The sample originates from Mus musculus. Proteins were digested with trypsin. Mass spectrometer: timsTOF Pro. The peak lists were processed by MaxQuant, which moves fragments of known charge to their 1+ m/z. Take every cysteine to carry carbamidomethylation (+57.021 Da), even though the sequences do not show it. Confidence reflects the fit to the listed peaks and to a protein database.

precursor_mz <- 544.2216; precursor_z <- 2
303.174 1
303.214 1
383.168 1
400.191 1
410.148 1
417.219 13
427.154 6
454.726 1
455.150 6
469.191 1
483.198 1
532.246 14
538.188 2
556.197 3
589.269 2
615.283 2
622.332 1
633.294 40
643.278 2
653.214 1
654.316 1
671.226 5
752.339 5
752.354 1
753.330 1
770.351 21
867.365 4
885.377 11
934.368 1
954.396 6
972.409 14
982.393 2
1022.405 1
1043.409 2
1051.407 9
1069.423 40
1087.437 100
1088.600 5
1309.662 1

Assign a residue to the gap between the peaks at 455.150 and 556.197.
The spacing comes out at 101.047. That corresponds to threonine (T), residue mass 101.048.

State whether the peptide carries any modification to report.
No modification to report.

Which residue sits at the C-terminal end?
R = arginine.

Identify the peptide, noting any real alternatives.
DSDHTDNQR (0.99)

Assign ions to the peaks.
y2 303.174; y3-NH3 400.191; y3 417.219; a4 427.154; b4 455.150; y4 532.246; b5-H2O 538.188; b5 556.197; y5-H2O 615.283; y5 633.294; b6-H2O 653.214; b6 671.226; y6-H2O 752.339; y6-NH3 753.330; y6 770.351; y7-H2O 867.365; y7 885.377; y8-H2O 954.396; y8 972.409; precursor 1087.437

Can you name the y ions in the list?
y2, y3, y4, y5, y6, y7 and y8.

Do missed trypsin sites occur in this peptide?
Zero.

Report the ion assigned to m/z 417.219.
The signal at m/z 417.219 corresponds to y3, namely the last 3 residues (NQR), charge 1+.